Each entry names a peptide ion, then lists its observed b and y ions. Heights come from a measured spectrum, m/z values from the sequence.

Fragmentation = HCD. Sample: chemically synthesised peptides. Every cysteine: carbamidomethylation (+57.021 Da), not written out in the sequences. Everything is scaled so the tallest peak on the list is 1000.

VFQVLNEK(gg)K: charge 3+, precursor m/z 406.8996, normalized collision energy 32
1) [147.113,790] y1
2) [247.144,290] b2
3) [375.203,1000] b3
4) [389.251,860] y2
5) [474.271,150] b4
6) [518.293,450] y3
7) [587.355,330] b5
8) [632.336,620] y4
9) [745.420,460] y5
10) [844.489,330] y6

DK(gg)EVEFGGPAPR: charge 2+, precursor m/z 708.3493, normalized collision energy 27
1) [175.119,50] y1
2) [272.172,200] y2
3) [358.172,260] b2
4) [440.262,130] y4
5) [487.215,380] b3
6) [497.283,130] y5
7) [554.305,570] y6
8) [586.283,280] b4
9) [650.836,240] y11^2
10) [701.373,600] y7
11) [715.326,190] b5
12) [830.416,1000] y8
13) [862.394,180] b6
14) [919.416,50] b7
15) [929.484,820] y9
16) [976.437,50] b8
17) [1058.526,1000] y10
18) [1144.527,90] b10

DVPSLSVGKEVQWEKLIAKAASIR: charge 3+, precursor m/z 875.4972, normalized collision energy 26
1) [716.441,500] y7
2) [829.525,500] y8
3) [964.060,1000] y17^2
4) [1057.110,1000] y19^2
5) [1205.694,1000] y22^2

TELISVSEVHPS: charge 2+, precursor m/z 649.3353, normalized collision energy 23
1) [203.103,200] y2
2) [231.098,580] b2
3) [340.162,90] y3
4) [344.182,710] b3
5) [439.230,60] y4
6) [457.266,210] b4
7) [534.290,340] y10^2
8) [544.298,60] b5
9) [568.273,70] y5
10) [643.366,40] b6
11) [655.305,400] y6
12) [754.373,210] y7
13) [841.405,1000] y8
14) [954.489,380] y9
15) [1067.573,290] y10
16) [1095.568,30] b10

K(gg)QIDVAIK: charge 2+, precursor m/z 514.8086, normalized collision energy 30
1) [147.113,1000] y1
2) [260.197,380] y2
3) [331.234,180] y3
4) [371.204,170] b2
5) [430.302,200] y4
6) [484.288,70] b3
7) [545.329,210] y5
8) [599.315,100] b4
9) [658.413,540] y6
10) [698.383,140] b5
11) [769.420,500] b6
12) [786.472,290] y7
13) [882.504,220] b7

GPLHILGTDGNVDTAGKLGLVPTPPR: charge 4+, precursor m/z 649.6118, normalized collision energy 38
1) [155.081,80] b2
2) [175.119,260] y1
3) [268.166,30] b3
4) [272.172,50] y2
5) [284.166,140] y5^2
6) [369.224,390] y3
7) [405.224,120] b4
8) [452.748,20] b9^2
9) [470.272,110] y4
10) [481.259,30] b10^2
11) [518.309,250] b5
12) [538.280,40] b11^2
13) [567.325,1000] y5
14) [587.316,20] b18^3
15) [587.814,30] b12^2
16) [631.393,200] b6
17) [653.896,30] y13^2
18) [666.393,120] y6
19) [688.414,50] b7
20) [711.409,60] y14^2
21) [779.477,30] y7
22) [789.462,50] b8
23) [836.499,280] y8
24) [904.489,60] b9
25) [949.583,210] y9
26) [961.510,60] b10
27) [1075.553,120] b11
28) [1134.699,40] y11

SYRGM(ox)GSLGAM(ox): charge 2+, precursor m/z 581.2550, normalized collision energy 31
1) [166.053,1000] y1
2) [237.090,270] y2
3) [294.112,240] y3
4) [378.161,20] b7^2
5) [407.196,120] y4
6) [463.213,40] b9^2
7) [464.225,10] b4
8) [498.732,30] b10^2
9) [551.249,10] y6
10) [611.261,50] b5
11) [668.282,50] b6
12) [755.306,130] y8
13) [868.398,280] b8
14) [911.407,10] y9
15) [925.420,230] b9
16) [996.457,350] b10

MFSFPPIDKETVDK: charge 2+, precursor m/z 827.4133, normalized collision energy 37
1) [147.113,190] y1
2) [262.140,180] y2
3) [279.116,690] b2
4) [361.208,40] y3
5) [366.148,570] b3
6) [462.256,120] y4
7) [522.782,270] y9^2
8) [571.309,710] y10^2
9) [591.298,90] y5
10) [719.393,270] y6
11) [834.420,170] y7
12) [947.504,90] y8
13) [1044.557,570] y9
14) [1141.610,1000] y10
15) [1288.678,40] y11

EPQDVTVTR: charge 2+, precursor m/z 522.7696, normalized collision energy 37
1) [175.119,230] y1
2) [276.167,280] y2
3) [375.235,260] y3
4) [458.248,80] y8^2
5) [476.283,1000] y4
6) [575.351,500] y5
7) [690.378,560] y6
8) [818.437,310] y7

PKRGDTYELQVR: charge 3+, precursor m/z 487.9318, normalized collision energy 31
1) [175.119,270] y1
2) [226.155,50] b2
3) [258.169,40] y4^2
4) [274.187,180] y2
5) [277.656,210] b5^2
6) [328.180,120] b6^2
7) [402.246,590] y3
8) [409.711,450] b7^2
9) [474.233,500] b8^2
10) [515.330,980] y4
11) [530.775,190] b9^2
12) [554.305,170] b5
13) [594.804,70] b10^2
14) [618.820,70] y10^2
15) [644.373,1000] y5
16) [655.352,150] b6
17) [682.868,260] y11^2
18) [807.436,200] y6
19) [818.416,130] b7
20) [908.484,120] y7
21) [947.458,220] b8
22) [1060.542,30] b9

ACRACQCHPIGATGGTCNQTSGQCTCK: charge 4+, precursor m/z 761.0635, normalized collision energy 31
1) [147.113,110] y1
2) [307.143,220] y2
3) [408.191,187] y3
4) [522.700,176] b8^2
5) [566.913,132] b16^3
6) [568.222,297] y4
7) [627.768,154] b10^2
8) [656.279,66] b11^2
9) [691.797,275] b12^2
10) [696.280,77] y5
11) [700.957,253] b19^3
12) [734.640,77] b20^3
13) [742.321,165] b13^2
14) [753.302,571] y6
15) [770.832,165] b14^2
16) [799.343,494] b15^2
17) [840.334,1000] y7
18) [849.867,604] b16^2
19) [929.882,264] b17^2
20) [941.382,802] y8
21) [986.903,253] b18^2
22) [1044.392,406] b8
23) [1050.933,77] b19^2
24) [1069.440,66] y9
25) [1183.483,55] y10

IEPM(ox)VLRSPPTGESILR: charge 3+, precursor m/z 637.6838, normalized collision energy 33
1) [175.119,140] y1
2) [243.134,298] b2
3) [288.203,35] y2
4) [401.287,18] y3
5) [436.745,35] y8^2
6) [485.272,140] y9^2
7) [488.319,176] y4
8) [606.838,105] y11^2
9) [617.362,53] y5
10) [663.380,334] y12^2
11) [674.383,228] y6
12) [712.915,807] y13^2
13) [775.431,193] y7
14) [786.432,404] y14^2
15) [834.959,1000] y15^2
16) [872.484,281] y8
17) [899.480,70] y16^2
18) [969.536,140] y9
19) [1056.568,88] y10

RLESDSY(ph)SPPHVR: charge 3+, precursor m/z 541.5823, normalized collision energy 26
1) [175.119,100] y1
2) [206.127,20] y3^2
3) [254.653,50] y4^2
4) [270.192,20] b2
5) [274.187,60] y2
6) [303.180,1000] y5^2
7) [346.696,240] y6^2
8) [399.235,70] b3
9) [411.246,100] y3
10) [466.181,50] b7^2
11) [468.210,50] y7^2
12) [486.267,40] b4
13) [508.299,690] y4
14) [509.698,120] b8^2
15) [511.726,220] y8^2
16) [558.224,20] b9^2
17) [569.240,10] y9^2
18) [601.294,370] b5
19) [605.352,700] y5
20) [675.280,110] b11^2
21) [688.326,240] b6
22) [692.384,260] y6
23) [724.814,50] b12^2
24) [733.819,20] y12^2
25) [931.356,240] b7
26) [935.414,40] y7
27) [1018.388,460] b8